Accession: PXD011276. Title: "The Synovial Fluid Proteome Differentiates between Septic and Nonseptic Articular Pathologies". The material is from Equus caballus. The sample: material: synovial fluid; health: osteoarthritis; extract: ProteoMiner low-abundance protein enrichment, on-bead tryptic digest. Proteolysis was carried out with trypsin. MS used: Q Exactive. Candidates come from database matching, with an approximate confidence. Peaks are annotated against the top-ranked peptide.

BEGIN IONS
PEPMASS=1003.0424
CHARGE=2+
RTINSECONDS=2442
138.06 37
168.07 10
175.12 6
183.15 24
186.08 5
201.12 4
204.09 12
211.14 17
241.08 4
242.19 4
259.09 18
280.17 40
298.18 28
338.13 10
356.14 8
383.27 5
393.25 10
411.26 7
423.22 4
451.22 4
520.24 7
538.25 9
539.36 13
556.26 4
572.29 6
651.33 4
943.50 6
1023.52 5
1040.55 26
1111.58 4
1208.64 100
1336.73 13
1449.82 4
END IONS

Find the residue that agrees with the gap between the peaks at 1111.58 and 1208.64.
The gap comes to 97.06. The residue that fits is proline (P), residue mass 97.05.

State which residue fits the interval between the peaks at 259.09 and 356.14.
gap=97.05; residue=proline (P); residue mass=97.05

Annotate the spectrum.
175.12: y1, 183.15: int PL-CO, 201.12: int LS, 211.14: int PL, 241.08: b2-H2O, 242.19: int LK, 259.09: b2, 280.17: int PLS-H2O, 298.18: int PLS, 338.13: b3-H2O, 356.14: b3, 411.26: int PLSL, 451.22: b4-H2O, 538.25: b5-H2O, 539.36: int PLSLK, 556.26: b5, 651.33: b6-H2O, 943.50: y9, 1023.52: y10-NH3, 1040.55: y10, 1111.58: y11, 1208.64: y12, 1336.73: y13, 1449.82: y14

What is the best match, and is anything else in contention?
1. EEPLSLKPAPPPISGPGYR: 0.99

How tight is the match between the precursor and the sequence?
The calculated value is m/z 1003.0413, and the resulting error is +1.1 ppm.

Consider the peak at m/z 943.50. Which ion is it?
You are looking at y9 at m/z 943.50, which corresponds to the last 9 residues (PPISGPGYR), charge 1+.

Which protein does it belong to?
Fibrinogen beta chain (FGB, F6PH38), residues 58 to 76.

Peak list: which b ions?
b2, b3 and b5.